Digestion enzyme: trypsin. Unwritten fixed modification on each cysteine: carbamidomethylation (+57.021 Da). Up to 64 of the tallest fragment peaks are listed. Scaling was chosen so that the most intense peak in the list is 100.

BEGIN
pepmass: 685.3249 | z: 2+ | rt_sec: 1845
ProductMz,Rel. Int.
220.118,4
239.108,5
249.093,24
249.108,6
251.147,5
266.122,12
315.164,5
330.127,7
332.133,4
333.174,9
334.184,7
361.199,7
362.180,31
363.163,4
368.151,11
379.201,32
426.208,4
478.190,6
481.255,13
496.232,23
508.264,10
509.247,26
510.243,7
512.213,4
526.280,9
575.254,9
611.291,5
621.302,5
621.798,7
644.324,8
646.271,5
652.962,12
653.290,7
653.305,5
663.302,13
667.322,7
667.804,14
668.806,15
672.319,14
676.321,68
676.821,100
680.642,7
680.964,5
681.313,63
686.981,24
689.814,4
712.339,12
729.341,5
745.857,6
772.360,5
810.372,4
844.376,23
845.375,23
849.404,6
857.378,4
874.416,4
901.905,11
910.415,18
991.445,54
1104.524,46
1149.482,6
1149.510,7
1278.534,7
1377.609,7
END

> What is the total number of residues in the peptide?
11 residues.

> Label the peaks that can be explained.
333.174 = y3; 496.232 = y4; 681.313 = y6; 844.376 = y7; 991.445 = y8; 1104.524 = y9; 621.302 = y10^2; 266.122 = b2; 379.201 = b3; 526.280 = b4; 874.416 = b7; 315.164 = y3-H2O; 663.302 = y6-H2O; 249.093 = b2-NH3; 361.199 = b3-H2O; 362.180 = b3-NH3; 508.264 = b4-H2O; 509.247 = b4-NH3; 672.319 = b5-NH3; 729.341 = b6-NH3; 857.378 = b7-NH3; 510.243 = b8-H2O^2; 1149.510 = b9-NH3; 575.254 = b9-NH3^2; 676.321 = prec-H2O^2; 676.821 = prec-NH3^2; 251.147 = int. HL; 478.190 = int. GQYE; 512.213 = int. YGQY; 621.798 = y10^2+i; 845.375 = y7+i

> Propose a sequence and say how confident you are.
QHLFYGQYEGK (0.99)

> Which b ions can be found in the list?
b2, b3, b4 and b7.

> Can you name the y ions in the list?
y3, y4, y6, y7, y8, y9 and y10.

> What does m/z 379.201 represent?
The m/z 379.201 peak is b3, meaning the first 3 residues (QHL), charge 1+.

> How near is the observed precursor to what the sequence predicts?
Calculated m/z 685.3304 implies an error of -8.0 ppm.